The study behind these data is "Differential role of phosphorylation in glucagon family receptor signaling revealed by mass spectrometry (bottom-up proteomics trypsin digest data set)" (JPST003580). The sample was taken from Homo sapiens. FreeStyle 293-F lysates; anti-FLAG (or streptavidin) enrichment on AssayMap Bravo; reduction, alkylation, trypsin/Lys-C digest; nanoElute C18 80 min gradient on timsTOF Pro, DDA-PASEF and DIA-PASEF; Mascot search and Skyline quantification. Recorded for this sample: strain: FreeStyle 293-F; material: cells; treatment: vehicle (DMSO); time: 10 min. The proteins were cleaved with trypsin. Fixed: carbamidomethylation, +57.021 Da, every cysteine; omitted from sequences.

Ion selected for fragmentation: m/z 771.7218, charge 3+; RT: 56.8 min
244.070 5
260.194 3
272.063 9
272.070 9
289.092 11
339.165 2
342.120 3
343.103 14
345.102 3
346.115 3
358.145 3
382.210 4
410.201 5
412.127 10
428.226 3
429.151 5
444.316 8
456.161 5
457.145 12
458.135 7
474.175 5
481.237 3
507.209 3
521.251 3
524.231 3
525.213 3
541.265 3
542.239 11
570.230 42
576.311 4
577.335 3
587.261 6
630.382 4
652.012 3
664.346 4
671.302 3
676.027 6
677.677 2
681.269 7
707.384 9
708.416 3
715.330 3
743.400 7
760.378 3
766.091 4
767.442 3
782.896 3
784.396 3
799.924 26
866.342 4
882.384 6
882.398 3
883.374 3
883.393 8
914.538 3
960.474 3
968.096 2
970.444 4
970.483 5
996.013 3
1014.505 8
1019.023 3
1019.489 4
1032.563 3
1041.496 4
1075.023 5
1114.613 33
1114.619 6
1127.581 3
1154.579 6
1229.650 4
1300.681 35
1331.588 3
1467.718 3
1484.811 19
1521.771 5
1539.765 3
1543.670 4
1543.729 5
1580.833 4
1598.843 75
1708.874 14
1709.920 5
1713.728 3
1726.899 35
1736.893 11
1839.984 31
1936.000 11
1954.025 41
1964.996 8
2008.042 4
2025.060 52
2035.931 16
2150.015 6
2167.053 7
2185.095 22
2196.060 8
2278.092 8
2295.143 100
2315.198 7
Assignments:
* 260.194 = y2
* 444.316 = y4
* 630.382 = y6
* 914.538 = y8
* 1114.619 = y10
* 1229.650 = y11
* 1300.681 = y12
* 707.384 = y13^2
* 1484.811 = y14
* 1598.843 = y15
* 799.924 = y15^2
* 1726.899 = y16
* 1839.984 = y17
* 1954.025 = y18
* 652.012 = y18^3
* 2025.060 = y19
* 2185.095 = y20
* 289.092 = b2
* 474.175 = b4
* 587.261 = b5
* 2167.053 = b20
* 1580.833 = y15-H2O
* 1708.874 = y16-H2O
* 1936.000 = y18-H2O
* 2008.042 = y19-NH3
* 272.070 = b2-NH3
* 342.120 = b3-H2O
* 343.103 = b3-NH3
* 456.161 = b4-H2O
* 457.145 = b4-NH3
* 570.230 = b5-NH3
* 882.384 = b8-H2O
* 883.374 = b8-NH3
* 2035.931 = b19-H2O
* 2150.015 = b20-NH3
* 1075.023 = b20-H2O^2
* 346.115 = int. CAN
Peptide: QCANLQNAIADAEQRGELALK (confident)
Modified residues: only the fixed ones
Molecular formula: C95H161N31O34S
Calculated mass: 2312.1543 Da
Cleavages seen: 16 of 20
Protein: Keratin, type II cytoskeletal 5 (KRT5, P13647)
Protein's organism: Homo sapiens
Measured neutral mass: 2312.144 Da
Residues whose order the peaks leave open: A12-E13, Q14-R15, G16-E17, L18-A19